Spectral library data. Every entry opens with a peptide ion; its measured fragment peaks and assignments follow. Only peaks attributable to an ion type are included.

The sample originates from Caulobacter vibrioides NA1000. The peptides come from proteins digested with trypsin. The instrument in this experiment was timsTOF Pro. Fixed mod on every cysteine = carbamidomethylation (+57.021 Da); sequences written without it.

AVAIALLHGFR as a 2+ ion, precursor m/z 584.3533
  813.471=100 (y7)
  997.596=67 (y9)
  629.349=55 (y5)
  742.439=39 (y6)
  379.208=34 (y3)
  516.266=20 (y4)
  926.559=17 (y8)
  464.287=17 (y8^2 M+1)
  463.788=14 (y8^2)
  315.182=11 (y5^2)
  305.164=9 (y2-NH3)
  242.148=7 (b3)
  371.719=7 (y6^2)
  408.261=5 (b5-H2O)
P(correct): 0.99

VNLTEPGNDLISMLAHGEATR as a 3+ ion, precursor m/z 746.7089
  1681.830=100 (y16)
  1810.882=22 (y17)
  1792.870=15 (y17-H2O)
  2025.024=15 (y19)
  956.464=12 (y18^2)
  533.267=11 (y5)
  1072.522=10 (y10)
  539.278=9 (b5-H2O)
  741.360=8 (y7)
  557.297=7 (b5)
  593.298=6 (y11^2)
  1185.614=6 (y11)
  410.240=6 (b4-H2O)
  670.326=6 (y6)
  764.390=5 (y14^2)
  428.252=5 (b4)
  947.968=4 (y18-NH3^2)
  230.080=3 (int(ND))
P(correct): 0.99